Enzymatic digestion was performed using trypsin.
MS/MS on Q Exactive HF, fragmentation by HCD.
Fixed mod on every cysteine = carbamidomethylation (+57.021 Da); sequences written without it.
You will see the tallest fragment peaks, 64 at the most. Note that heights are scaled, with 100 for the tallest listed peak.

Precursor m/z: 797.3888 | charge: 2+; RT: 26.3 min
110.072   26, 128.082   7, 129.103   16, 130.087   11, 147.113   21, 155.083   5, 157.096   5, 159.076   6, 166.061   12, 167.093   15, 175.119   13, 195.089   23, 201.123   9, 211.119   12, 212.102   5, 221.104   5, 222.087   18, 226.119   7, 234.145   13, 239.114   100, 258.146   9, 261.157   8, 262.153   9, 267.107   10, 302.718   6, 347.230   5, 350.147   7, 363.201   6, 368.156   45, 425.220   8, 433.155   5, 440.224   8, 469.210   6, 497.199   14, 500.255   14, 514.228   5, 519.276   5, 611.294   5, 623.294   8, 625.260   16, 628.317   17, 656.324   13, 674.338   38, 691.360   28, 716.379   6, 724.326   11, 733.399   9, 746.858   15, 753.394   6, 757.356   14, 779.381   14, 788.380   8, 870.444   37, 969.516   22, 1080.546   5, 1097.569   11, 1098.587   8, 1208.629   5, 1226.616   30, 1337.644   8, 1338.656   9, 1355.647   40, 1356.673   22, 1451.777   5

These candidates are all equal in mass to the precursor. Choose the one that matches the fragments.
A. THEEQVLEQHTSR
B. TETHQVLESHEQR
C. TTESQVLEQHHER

Result: A, THEEQVLEQHTSR. Matched b and y ions per candidate: 17 for A, 4 for B and 2 for C.

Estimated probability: 99%
Fragment annotation: {"110.072": "H immonium", "175.119": "y1", "211.119": "a2", "221.104": "b2-H2O", "239.114": "b2", "262.153": "y2", "267.107": "int HE", "350.147": "b3-H2O", "363.201": "y3", "368.156": "b3", "497.199": "b4", "500.255": "y4", "611.294": "y5-NH3", "625.260": "b5", "628.317": "y5", "724.326": "b6", "746.858": "y12²⁺", "757.356": "y6", "788.380": "precursor-H2O²⁺", "870.444": "y7", "969.516": "y8", "1080.546": "y9-NH3", "1097.569": "y9", "1226.616": "y10", "1337.644": "y11-H2O", "1338.656": "y11-H2O+i", "1355.647": "y11"}